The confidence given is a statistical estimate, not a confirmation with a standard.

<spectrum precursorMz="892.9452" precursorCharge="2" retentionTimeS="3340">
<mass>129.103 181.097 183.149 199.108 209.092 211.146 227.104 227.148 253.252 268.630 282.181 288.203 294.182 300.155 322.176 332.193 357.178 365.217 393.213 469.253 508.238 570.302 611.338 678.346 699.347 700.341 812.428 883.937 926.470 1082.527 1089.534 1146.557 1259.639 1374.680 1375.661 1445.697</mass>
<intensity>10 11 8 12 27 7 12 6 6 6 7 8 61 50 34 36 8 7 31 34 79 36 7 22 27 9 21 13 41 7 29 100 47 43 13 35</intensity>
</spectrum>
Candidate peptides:
1. EPIADLGYNIETHGQK: confident
Formula: C78H121N21O27
Precursor error: +1.0 ppm
Bond coverage: 12 of 15
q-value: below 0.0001
Taxon: Paracoccus denitrificans
Precursor neutral mass: 1783.876 Da
Peak assignments: 332.193 [y3] | 469.253 [y4] | 570.302 [y5] | 699.347 [y6] | 812.428 [y7] | 926.470 [y8] | 1089.534 [y9] | 1146.557 [y10] | 1259.639 [y11] | 1374.680 [y12] | 1445.697 [y13] | 227.104 [b2] | 129.103 [y1-18] | 209.092 [b2-18] | 322.176 [b3-18] | 393.213 [b4-18] | 508.238 [b5-18] | 678.346 [b7-18] | 199.108 [a2] | 883.937 [prec-18^2+] | 183.149 [PI-28 internal] | 211.146 [PI internal] | 282.181 [PIA internal] | 300.155 [IAD internal] | 357.178 [NIE internal]

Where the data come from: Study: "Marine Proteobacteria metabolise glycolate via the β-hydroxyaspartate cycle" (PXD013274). The sample was prepared from Paracoccus denitrificans PD1222. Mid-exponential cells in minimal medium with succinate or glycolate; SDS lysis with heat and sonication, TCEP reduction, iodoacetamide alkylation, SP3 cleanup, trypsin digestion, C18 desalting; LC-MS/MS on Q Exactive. Experimental condition: strain: PD1222; material: cells; time: mid-exponential phase; extract: SDS lysate, tryptic peptides (SP3). The proteins underwent trypsin digestion. MS used: Q Exactive.